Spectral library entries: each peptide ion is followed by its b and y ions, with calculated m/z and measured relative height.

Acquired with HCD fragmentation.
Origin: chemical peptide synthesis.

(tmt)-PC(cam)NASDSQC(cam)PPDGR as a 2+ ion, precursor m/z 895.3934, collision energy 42
pico m/z 175.119, int. 0.13 y1;
pico m/z 232.140, int. 1.00 y2;
pico m/z 347.167, int. 0.06 y3;
pico m/z 444.220, int. 0.06 y4;
pico m/z 487.254, int. 0.09 b2;
pico m/z 541.273, int. 0.21 y5;
pico m/z 601.297, int. 0.15 b3;
pico m/z 672.334, int. 0.11 b4;
pico m/z 701.304, int. 0.05 y6;
pico m/z 759.366, int. 0.07 b5;
pico m/z 829.362, int. 0.02 y7;
pico m/z 874.393, int. 0.25 b6;
pico m/z 916.394, int. 0.26 y8;
pico m/z 961.425, int. 0.10 b7;
pico m/z 1089.483, int. 0.06 b8;
pico m/z 1249.514, int. 0.04 b9

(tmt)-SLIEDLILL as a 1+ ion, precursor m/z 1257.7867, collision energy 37
pico m/z 245.186, int. 0.01 y2;
pico m/z 317.202, int. 0.27 b1;
pico m/z 430.286, int. 0.33 b2;
pico m/z 543.370, int. 0.18 b3;
pico m/z 672.413, int. 0.12 b4;
pico m/z 787.440, int. 1.00 b5;
pico m/z 900.524, int. 0.29 b6;
pico m/z 1013.608, int. 0.07 b7

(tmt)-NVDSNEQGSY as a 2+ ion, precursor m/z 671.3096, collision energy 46
pico m/z 182.081, int. 0.49 y1;
pico m/z 269.113, int. 0.11 y2;
pico m/z 344.213, int. 0.63 b1;
pico m/z 443.282, int. 0.42 b2;
pico m/z 558.308, int. 1.00 b3;
pico m/z 645.341, int. 0.35 b4;
pico m/z 759.383, int. 0.43 b5;
pico m/z 888.426, int. 0.13 b6

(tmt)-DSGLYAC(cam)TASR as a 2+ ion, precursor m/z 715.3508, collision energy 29
pico m/z 175.119, int. 0.43 y1;
pico m/z 345.197, int. 1.00 b1;
pico m/z 432.229, int. 0.14 b2;
pico m/z 434.236, int. 0.09 y4;
pico m/z 602.335, int. 0.44 b4;
pico m/z 665.304, int. 0.17 y6;
pico m/z 765.398, int. 0.37 b5;
pico m/z 828.367, int. 0.32 y7;
pico m/z 836.435, int. 0.35 b6;
pico m/z 996.466, int. 0.21 b7;
pico m/z 998.472, int. 0.19 y9;
pico m/z 1085.504, int. 0.66 y10;
pico m/z 1097.513, int. 0.19 b8;
pico m/z 1168.551, int. 0.24 b9;
pico m/z 1255.583, int. 0.22 b10

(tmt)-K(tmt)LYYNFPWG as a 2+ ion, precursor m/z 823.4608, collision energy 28
pico m/z 262.119, int. 0.09 y2;
pico m/z 359.171, int. 0.68 y3;
pico m/z 506.240, int. 0.09 y4;
pico m/z 513.823, int. 0.03 b4++;
pico m/z 570.845, int. 0.31 b5++;
pico m/z 587.428, int. 0.04 b1;
pico m/z 644.379, int. 1.00 b6++;
pico m/z 692.905, int. 0.10 b7++;
pico m/z 700.512, int. 0.03 b2;
pico m/z 785.945, int. 0.21 b8++;
pico m/z 863.576, int. 0.05 b3;
pico m/z 1026.639, int. 0.05 b4;
pico m/z 1140.682, int. 0.16 b5;
pico m/z 1287.750, int. 0.33 b6

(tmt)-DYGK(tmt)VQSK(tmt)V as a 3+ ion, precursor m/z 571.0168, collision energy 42
pico m/z 345.197, int. 1.00 b1;
pico m/z 461.774, int. 0.29 b4++;
pico m/z 475.344, int. 0.25 y2;
pico m/z 508.260, int. 0.21 b2;
pico m/z 511.308, int. 0.18 b5++;
pico m/z 562.376, int. 0.48 y3;
pico m/z 573.884, int. 0.06 y6++;
pico m/z 575.337, int. 0.26 b6++;
pico m/z 602.395, int. 0.25 y7++;
pico m/z 618.853, int. 0.12 b7++;
pico m/z 683.927, int. 0.48 y8++;
pico m/z 690.435, int. 0.44 y4;
pico m/z 789.503, int. 0.26 y5;
pico m/z 922.540, int. 0.06 b4;
pico m/z 1021.608, int. 0.03 b5;
pico m/z 1149.667, int. 0.03 b6;
pico m/z 1236.699, int. 0.02 b7

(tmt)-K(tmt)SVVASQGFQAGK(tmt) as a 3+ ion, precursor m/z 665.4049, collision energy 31
pico m/z 294.218, int. 0.04 b1++;
pico m/z 316.700, int. 0.07 y4++;
pico m/z 337.734, int. 0.04 b2++;
pico m/z 376.276, int. 0.21 y1;
pico m/z 387.268, int. 0.25 b3++;
pico m/z 433.297, int. 0.93 y2;
pico m/z 436.802, int. 0.32 b4++;
pico m/z 472.321, int. 0.36 b5++;
pico m/z 504.334, int. 1.00 y3;
pico m/z 515.837, int. 0.29 b6++;
pico m/z 579.866, int. 0.46 b7++;
pico m/z 587.428, int. 0.07 b1;
pico m/z 608.377, int. 0.64 b8++;
pico m/z 611.343, int. 0.07 y10++;
pico m/z 632.393, int. 0.57 y4;
pico m/z 681.911, int. 0.32 b9++;
pico m/z 745.940, int. 0.25 b10++;
pico m/z 773.529, int. 0.07 b3;
pico m/z 779.461, int. 0.21 y5;
pico m/z 781.459, int. 0.21 b11++;
pico m/z 836.483, int. 0.50 y6;
pico m/z 872.597, int. 0.14 b4;
pico m/z 943.634, int. 0.11 b5;
pico m/z 964.541, int. 0.07 y7;
pico m/z 1030.666, int. 0.07 b6;
pico m/z 1051.573, int. 0.14 y8;
pico m/z 1122.610, int. 0.07 y9;
pico m/z 1158.725, int. 0.07 b7;
pico m/z 1215.746, int. 0.07 b8

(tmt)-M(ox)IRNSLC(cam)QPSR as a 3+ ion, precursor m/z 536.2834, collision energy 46
pico m/z 175.119, int. 1.00 y1;
pico m/z 180.106, int. 0.02 y3++;
pico m/z 244.135, int. 0.02 y4++;
pico m/z 262.151, int. 0.10 y2;
pico m/z 323.699, int. 0.01 b3++;
pico m/z 359.204, int. 0.63 y3;
pico m/z 377.206, int. 0.09 b1;
pico m/z 380.720, int. 0.02 b4++;
pico m/z 424.237, int. 0.04 b5++;
pico m/z 480.779, int. 0.04 b6++;
pico m/z 487.262, int. 0.20 y4;
pico m/z 490.290, int. 0.03 b2;
pico m/z 559.280, int. 0.07 y9++;
pico m/z 560.794, int. 0.05 b7++;
pico m/z 615.822, int. 0.17 y10++;
pico m/z 647.293, int. 0.60 y5;
pico m/z 760.377, int. 0.22 y6;
pico m/z 847.409, int. 0.26 y7;
pico m/z 961.452, int. 0.24 y8

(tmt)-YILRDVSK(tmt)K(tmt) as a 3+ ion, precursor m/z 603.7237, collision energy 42
pico m/z 367.270, int. 0.07 y2++;
pico m/z 376.276, int. 1.00 y1;
pico m/z 388.255, int. 0.07 b4++;
pico m/z 393.234, int. 0.64 b1;
pico m/z 410.786, int. 0.10 y3++;
pico m/z 445.768, int. 0.35 b5++;
pico m/z 460.321, int. 0.59 y4++;
pico m/z 506.318, int. 0.41 b2;
pico m/z 517.834, int. 0.16 y5++;
pico m/z 595.885, int. 0.07 y6++;
pico m/z 619.402, int. 0.19 b3;
pico m/z 652.427, int. 0.12 y7++;
pico m/z 708.969, int. 0.23 y8++;
pico m/z 717.448, int. 0.09 b8++;
pico m/z 775.503, int. 0.12 b4;
pico m/z 890.530, int. 0.26 b5;
pico m/z 919.634, int. 0.16 y4;
pico m/z 1034.661, int. 0.14 y5

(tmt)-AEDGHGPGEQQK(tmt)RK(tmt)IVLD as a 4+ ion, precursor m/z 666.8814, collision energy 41
pico m/z 134.045, int. 0.01 y1;
pico m/z 247.129, int. 0.02 y2;
pico m/z 301.207, int. 0.14 b1;
pico m/z 370.182, int. 0.27 b5++;
pico m/z 398.693, int. 0.15 b6++;
pico m/z 430.250, int. 0.14 b2;
pico m/z 447.219, int. 0.01 b7++;
pico m/z 475.730, int. 0.02 b8++;
pico m/z 486.824, int. 0.02 y6++;
pico m/z 529.343, int. 0.06 y9+++;
pico m/z 540.251, int. 0.02 b9++;
pico m/z 545.277, int. 0.77 b3;
pico m/z 602.298, int. 1.00 b4;
pico m/z 604.281, int. 0.04 b10++;
pico m/z 616.995, int. 0.01 b13+++;
pico m/z 623.716, int. 0.10 y12+++;
pico m/z 642.723, int. 0.16 y13+++;
pico m/z 688.409, int. 0.04 y14+++;
pico m/z 707.416, int. 0.11 y15+++;
pico m/z 729.482, int. 0.02 y8++;
pico m/z 739.357, int. 0.11 b5;
pico m/z 745.758, int. 0.03 y16+++;
pico m/z 793.511, int. 0.04 y9++;
pico m/z 796.379, int. 0.08 b6;
pico m/z 806.799, int. 0.01 b16+++;
pico m/z 816.539, int. 0.02 y5;
pico m/z 858.033, int. 0.03 y10++;
pico m/z 886.543, int. 0.07 y11++;
pico m/z 935.070, int. 0.17 y12++;
pico m/z 963.580, int. 0.21 y13++;
pico m/z 1032.110, int. 0.01 y14++;
pico m/z 1772.079, int. 0.01 y11